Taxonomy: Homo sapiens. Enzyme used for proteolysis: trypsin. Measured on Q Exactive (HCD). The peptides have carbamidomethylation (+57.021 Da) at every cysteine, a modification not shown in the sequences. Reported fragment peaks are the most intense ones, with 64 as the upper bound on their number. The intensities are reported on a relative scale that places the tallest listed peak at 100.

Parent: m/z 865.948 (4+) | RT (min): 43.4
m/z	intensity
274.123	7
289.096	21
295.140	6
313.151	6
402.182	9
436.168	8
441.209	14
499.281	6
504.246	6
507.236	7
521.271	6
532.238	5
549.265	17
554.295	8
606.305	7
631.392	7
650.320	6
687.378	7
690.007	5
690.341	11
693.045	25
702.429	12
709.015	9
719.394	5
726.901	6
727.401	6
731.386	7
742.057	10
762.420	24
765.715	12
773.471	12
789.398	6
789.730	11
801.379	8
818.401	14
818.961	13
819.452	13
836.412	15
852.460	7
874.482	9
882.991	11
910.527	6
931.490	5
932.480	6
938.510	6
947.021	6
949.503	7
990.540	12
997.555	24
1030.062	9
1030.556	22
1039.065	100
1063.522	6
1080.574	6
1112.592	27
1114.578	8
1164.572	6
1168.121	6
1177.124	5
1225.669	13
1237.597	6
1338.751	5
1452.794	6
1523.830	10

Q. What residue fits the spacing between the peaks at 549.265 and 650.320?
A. The spacing comes out at 101.055. That corresponds to threonine (T), residue mass 101.048.

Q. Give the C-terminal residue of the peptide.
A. Lysine, K.

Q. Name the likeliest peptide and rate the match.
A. YASNITSVLCQFPSQQIANILDSHAATLNRK
ID confidence: firm, 99%

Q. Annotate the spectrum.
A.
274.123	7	internal LC
289.096	21	internal CQ
295.140	6	internal PSQ-H2O
313.151	6	internal PSQ
402.182	9	internal LCQ
436.168	8	internal CQF
441.209	14	internal PSQQ
499.281	6	y9^2
504.246	6	n/a
507.236	7	n/a
521.271	6	a5
532.238	5	b5-NH3
549.265	17	b5
554.295	8	internal PSQQI
606.305	7	n/a
631.392	7	y5
650.320	6	b6
687.378	7	n/a
690.007	5	n/a
690.341	11	n/a
693.045	25	y19^3
702.429	12	y6
709.015	9	n/a
719.394	5	n/a
726.901	6	y13^2
727.401	6	y13^2+i
731.386	7	n/a
742.057	10	n/a
762.420	24	y14^2
765.715	12	n/a
773.471	12	y7
789.398	6	n/a
789.730	11	n/a
801.379	8	n/a
818.401	14	b8-H2O
818.961	13	y15^2
819.452	13	n/a
836.412	15	b8
852.460	7	n/a
874.482	9	y16-NH3^2
882.991	11	y16^2
910.527	6	y8
931.490	5	b9-H2O
932.480	6	b9-NH3
938.510	6	y17-NH3^2
947.021	6	y17^2
949.503	7	b9
990.540	12	y18^2
997.555	24	y9
1030.062	9	y19-H2O^2
1030.556	22	y19-NH3^2
1039.065	100	y19^2
1063.522	6	n/a
1080.574	6	n/a
1112.592	27	y10
1114.578	8	n/a
1164.572	6	n/a
1168.121	6	y21-NH3^2
1177.124	5	n/a
1225.669	13	y11
1237.597	6	b11
1338.751	5	y12
1452.794	6	y13
1523.830	10	y14